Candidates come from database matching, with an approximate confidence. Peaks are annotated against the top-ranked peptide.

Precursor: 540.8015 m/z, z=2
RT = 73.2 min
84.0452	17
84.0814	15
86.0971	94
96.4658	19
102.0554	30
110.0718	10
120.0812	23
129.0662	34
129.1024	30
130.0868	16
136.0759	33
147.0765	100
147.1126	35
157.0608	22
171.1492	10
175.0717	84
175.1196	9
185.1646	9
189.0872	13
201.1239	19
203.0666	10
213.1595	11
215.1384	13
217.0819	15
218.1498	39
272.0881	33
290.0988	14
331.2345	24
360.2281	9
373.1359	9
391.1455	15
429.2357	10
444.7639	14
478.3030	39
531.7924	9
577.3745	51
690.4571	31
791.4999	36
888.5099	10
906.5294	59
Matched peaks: 84.0814 -> Imm-K-NH3, 86.0971 -> Imm-L/I, 120.0812 -> Imm-F, 129.1024 -> y(1)-H2O, 130.0868 -> y(1)-NH3, 147.0765 -> a(2), 147.1126 -> y(1), 157.0608 -> b(2)-H2O, 175.0717 -> b(2), 185.1646 -> internal LV-CO, 189.0872 -> internal DT-CO, 201.1239 -> y(2)-NH3, 203.0666 -> internal SD, 213.1595 -> internal LV, 215.1384 -> internal TL, 217.0819 -> internal DT, 218.1498 -> y(2), 272.0881 -> b(3)-H2O, 290.0988 -> b(3), 331.2345 -> y(3), 360.2281 -> internal LVF, 373.1359 -> b(4)-H2O, 391.1455 -> b(4), 429.2357 -> internal DTLV, 444.7639 -> y(8)-H2O++, 478.3030 -> y(4), 531.7924 -> parent-H2O++, 577.3745 -> y(5), 690.4571 -> y(6), 791.4999 -> y(7), 888.5099 -> y(8)-H2O, 906.5294 -> y(8)
Peptide matches:
- SSDTLVFIAK (99%)
PTMs: none; Formula: C49H81N11O16; Precursor mass error: +2.0 ppm; Protein: C-type lectin (WBGene00104126, A0A2A6CIB2); Protein's organism: Pristionchus pacificus; Precursor neutral mass: 1079.588 Da; Residues the ladder does not order: none

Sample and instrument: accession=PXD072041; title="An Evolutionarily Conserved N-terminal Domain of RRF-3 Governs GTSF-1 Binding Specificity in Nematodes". Species in the dataset: Caenorhabditis briggsae and Pristionchus pacificus. The sample: material: whole animals (gravid adults); genotype: wild type; treatment: IgG control (rabbit IgG); time: adult; extract: immunoprecipitation. enzyme=trypsin. The mass spectrometer used was Q Exactive Plus, with HCD as the fragmentation method.